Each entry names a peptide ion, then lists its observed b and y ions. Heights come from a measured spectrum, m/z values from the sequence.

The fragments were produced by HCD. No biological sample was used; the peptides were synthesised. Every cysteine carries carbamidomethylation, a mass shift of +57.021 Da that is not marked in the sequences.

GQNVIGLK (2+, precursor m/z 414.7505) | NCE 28
BEGIN PEAKS
[147.113, 17] <y1>
[186.087, 42] <b2>
[260.197, 5] <y2>
[300.130, 12] <b3>
[317.218, 39] <y3>
[386.240, 3] <y7^2>
[399.199, 6] <b4>
[430.302, 38] <y4>
[529.371, 17] <y5>
[643.414, 100] <y6>
END PEAKS

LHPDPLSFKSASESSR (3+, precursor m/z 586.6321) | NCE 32
BEGIN PEAKS
[175.119, 11] <y1>
[251.150, 70] <b2>
[348.203, 2] <b3>
[349.183, 4] <y3>
[426.215, 3] <y8^2>
[478.226, 2] <y4>
[543.265, 9] <y10^2>
[560.283, 3] <b5>
[565.258, 13] <y5>
[599.807, 2] <y11^2>
[636.295, 11] <y6>
[648.333, 100] <y12^2>
[673.367, 2] <b6>
[705.847, 9] <y13^2>
[723.327, 30] <y7>
[754.373, 75] <y14^2>
[822.902, 2] <y15^2>
[851.422, 10] <y8>
[907.467, 2] <b8>
[998.490, 8] <y9>
[1085.522, 12] <y10>
[1198.606, 3] <y11>
[1295.659, 5] <y12>
END PEAKS

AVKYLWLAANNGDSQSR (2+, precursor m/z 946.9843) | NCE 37
BEGIN PEAKS
[171.113, 8] <b2>
[175.119, 24] <y1>
[262.151, 8] <y2>
[299.208, 12] <b3>
[390.210, 7] <y3>
[462.271, 54] <b4>
[477.242, 100] <y4>
[575.355, 18] <b5>
[592.269, 4] <y5>
[649.290, 9] <y6>
[761.434, 9] <b6>
[763.333, 14] <y7>
[874.519, 5] <b7>
[877.376, 26] <y8>
[948.413, 43] <y9>
[1016.593, 3] <b9>
[1019.450, 99] <y10>
[1132.534, 80] <y11>
[1318.613, 88] <y12>
[1431.698, 46] <y13>
[1594.761, 23] <y14>
[1722.856, 3] <y15>
END PEAKS

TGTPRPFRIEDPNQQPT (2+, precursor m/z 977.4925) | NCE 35
BEGIN PEAKS
[120.066, 4] <y1>
[159.076, 7] <b2>
[217.118, 28] <y2>
[457.254, 4] <b8^2>
[513.278, 7] <b5>
[578.317, 13] <b10^2>
[635.831, 100] <b11^2>
[684.331, 16] <y6>
[741.378, 6] <b13^2>
[805.408, 7] <b14^2>
[847.934, 3] <y14^2>
[869.437, 6] <b15^2>
[926.969, 5] <y16^2>
[1155.627, 5] <b10>
[1270.654, 18] <b11>
[1441.707, 3] <y12>
END PEAKS

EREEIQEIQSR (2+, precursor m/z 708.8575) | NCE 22
BEGIN PEAKS
[286.151, 6] <b2>
[390.210, 5] <y3>
[415.194, 6] <b3>
[503.294, 21] <y4>
[544.236, 11] <b4>
[632.336, 3] <y5>
[644.336, 100] <y10^2>
[760.395, 8] <y6>
[914.421, 14] <b7>
[1027.505, 6] <b8>
[1131.564, 7] <y9>
[1242.596, 3] <b10>
END PEAKS

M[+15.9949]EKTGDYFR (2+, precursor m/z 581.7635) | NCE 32
BEGIN PEAKS
[175.119, 18] <y1>
[277.085, 14] <b2>
[322.187, 3] <y2>
[379.677, 3] <y6^2>
[405.180, 6] <b3>
[421.173, 1] <b7^2>
[443.725, 24] <y7^2>
[485.251, 41] <y3>
[506.228, 4] <b4>
[508.246, 5] <y8^2>
[563.249, 1] <b5>
[600.278, 7] <y4>
[657.299, 46] <y5>
[678.276, 7] <b6>
[758.347, 100] <y6>
[841.340, 2] <b7>
[886.442, 38] <y7>
[1015.484, 8] <y8>
END PEAKS

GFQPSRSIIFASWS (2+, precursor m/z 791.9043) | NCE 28
BEGIN PEAKS
[106.050, 8] <y1>
[205.097, 17] <b2>
[292.129, 70] <y2>
[379.161, 19] <y3>
[450.198, 15] <y4>
[493.775, 12] <b9^2>
[567.309, 26] <b10^2>
[602.827, 38] <b11^2>
[625.830, 12] <y11^2>
[873.458, 20] <b8>
[986.542, 96] <b9>
[1133.610, 50] <b10>
[1204.647, 71] <b11>
[1250.653, 60] <y11>
[1291.679, 100] <b12>
END PEAKS

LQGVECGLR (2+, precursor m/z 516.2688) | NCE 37
BEGIN PEAKS
[175.119, 12] <y1>
[242.150, 16] <b2>
[253.131, 1] <y4^2>
[288.203, 2] <y2>
[299.171, 7] <b3>
[317.652, 1] <y5^2>
[345.224, 9] <y3>
[367.187, 1] <y6^2>
[398.240, 1] <b4>
[459.727, 1] <y8^2>
[505.255, 21] <y4>
[634.298, 22] <y5>
[733.366, 8] <y6>
[790.388, 100] <y7>
[918.446, 6] <y8>
END PEAKS

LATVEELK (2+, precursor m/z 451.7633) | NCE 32
BEGIN PEAKS
[147.113, 14] <y1>
[185.128, 50] <b2>
[260.197, 36] <y2>
[286.176, 6] <b3>
[309.179, 3] <y5^2>
[359.703, 2] <y6^2>
[389.239, 14] <y3>
[518.282, 44] <y4>
[617.350, 28] <y5>
[643.330, 2] <b6>
[718.398, 100] <y6>
[789.435, 56] <y7>
END PEAKS